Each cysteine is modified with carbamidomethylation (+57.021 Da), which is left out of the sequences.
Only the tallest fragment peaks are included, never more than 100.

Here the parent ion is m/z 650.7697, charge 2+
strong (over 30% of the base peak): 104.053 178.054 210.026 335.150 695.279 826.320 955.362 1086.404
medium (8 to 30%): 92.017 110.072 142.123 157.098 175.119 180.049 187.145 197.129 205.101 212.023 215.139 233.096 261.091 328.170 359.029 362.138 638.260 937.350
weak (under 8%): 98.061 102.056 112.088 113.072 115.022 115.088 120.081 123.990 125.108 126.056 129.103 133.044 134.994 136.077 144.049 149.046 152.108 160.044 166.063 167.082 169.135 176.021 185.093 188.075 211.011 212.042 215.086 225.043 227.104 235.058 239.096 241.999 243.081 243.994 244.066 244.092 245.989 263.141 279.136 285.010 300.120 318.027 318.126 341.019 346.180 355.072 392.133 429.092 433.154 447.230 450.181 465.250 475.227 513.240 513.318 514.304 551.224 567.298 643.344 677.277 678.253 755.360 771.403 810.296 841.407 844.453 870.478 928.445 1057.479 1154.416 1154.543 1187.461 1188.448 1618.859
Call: LTMEMGSTDCR
Assignment confidence: high
Precursor mass error: -0.7 ppm
Matched intensity: 66%
Bond coverage: 10 of 10
Protein match: Cystatin-M (CST6, Q15828)
Species: Homo sapiens
Specificity: one end was not made by the enzyme
Peak labels: 102.056: E immonium; 104.053: M immonium; 112.088: R-NH3 immonium; 133.044: C(cam) immonium; 175.119: y1; 187.145: a2; 197.129: b2-H2O; 205.101: TM-CO internal; 215.086: TM-H2O internal; 215.139: b2; 233.096: TM internal; 243.081: ME-H2O internal; 261.091: ME internal; 318.126: y2-NH3; 328.170: b3-H2O; 335.150: y2; 346.180: b3; 362.138: TME internal; 392.133: MEM internal; 433.154: y3-NH3; 447.230: a4; 450.181: y3; 475.227: b4; 551.224: y4; 638.260: y5; 678.253: y6-NH3; 695.279: y6; 826.320: y7; 937.350: y8-H2O; 955.362: y8; 1086.404: y9; 1187.461: y10

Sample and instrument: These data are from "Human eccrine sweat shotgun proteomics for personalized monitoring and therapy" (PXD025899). In terms of species, the sample is from Homo sapiens. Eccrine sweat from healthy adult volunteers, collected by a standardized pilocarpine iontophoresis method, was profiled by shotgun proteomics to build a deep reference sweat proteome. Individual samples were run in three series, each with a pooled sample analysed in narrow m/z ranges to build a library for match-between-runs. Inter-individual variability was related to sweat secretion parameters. The sample: material: eccrine sweat; clinical group: healthy. Digestion enzyme: trypsin. The peptides were measured on Q Exactive Plus. Fragment m/z values are singly charged equivalents where a charge could be assigned, and as recorded otherwise.